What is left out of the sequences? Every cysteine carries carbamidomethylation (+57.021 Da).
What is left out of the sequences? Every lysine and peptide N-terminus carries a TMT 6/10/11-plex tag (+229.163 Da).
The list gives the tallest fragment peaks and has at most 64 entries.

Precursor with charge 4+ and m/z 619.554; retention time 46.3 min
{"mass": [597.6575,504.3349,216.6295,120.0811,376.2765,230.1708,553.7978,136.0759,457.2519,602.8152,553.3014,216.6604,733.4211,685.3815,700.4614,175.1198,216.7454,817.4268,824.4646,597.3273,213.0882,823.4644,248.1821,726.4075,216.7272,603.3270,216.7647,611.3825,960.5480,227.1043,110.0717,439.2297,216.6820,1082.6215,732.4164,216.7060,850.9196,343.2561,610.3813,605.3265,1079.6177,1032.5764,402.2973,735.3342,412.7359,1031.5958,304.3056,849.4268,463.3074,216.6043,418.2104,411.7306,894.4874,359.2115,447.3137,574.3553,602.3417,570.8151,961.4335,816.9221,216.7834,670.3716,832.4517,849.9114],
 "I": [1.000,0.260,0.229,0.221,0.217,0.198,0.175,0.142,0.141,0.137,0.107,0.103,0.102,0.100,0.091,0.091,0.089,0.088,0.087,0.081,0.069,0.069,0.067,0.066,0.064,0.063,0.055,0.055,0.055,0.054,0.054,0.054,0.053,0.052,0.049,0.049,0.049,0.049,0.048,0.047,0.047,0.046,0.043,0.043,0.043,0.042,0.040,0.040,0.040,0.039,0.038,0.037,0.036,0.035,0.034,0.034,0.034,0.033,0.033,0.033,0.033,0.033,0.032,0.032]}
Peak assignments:
m/z 175.1198: y_1
m/z 457.2519: y_4
m/z 735.3342: y_6
m/z 961.4335: y_8
m/z 343.2561: b_1
m/z 439.2297: b_5^2
m/z 602.8152: b_8^2
m/z 110.0717: immonium H
m/z 120.0811: immonium F
m/z 136.0759: immonium Y
m/z 230.1708: tag ion
Rank 1: IM(+15.99)YSHLVDYFPEYDGPQR
Estimated probability: 0.90
Next best: none in contention
Modifications: oxidation on M2 | Formula: C111[13C]4H164N25[15N]O33S | Calculated monoisotopic mass: 2474.1779 Da | Intensity explained: 20% | Backbone bonds with an ion: 7 of 17 | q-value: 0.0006 | Neutral mass: 2474.187 Da

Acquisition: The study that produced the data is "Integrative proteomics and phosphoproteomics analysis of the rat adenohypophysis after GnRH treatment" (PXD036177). Sample species: Rattus norvegicus. Sample conditions: material: adenohypophysis; multiplexed conditions: negative control and GnRH (gonadorelin) treated. Digested with trypsin. Run on Q Exactive HF, fragmented with HCD.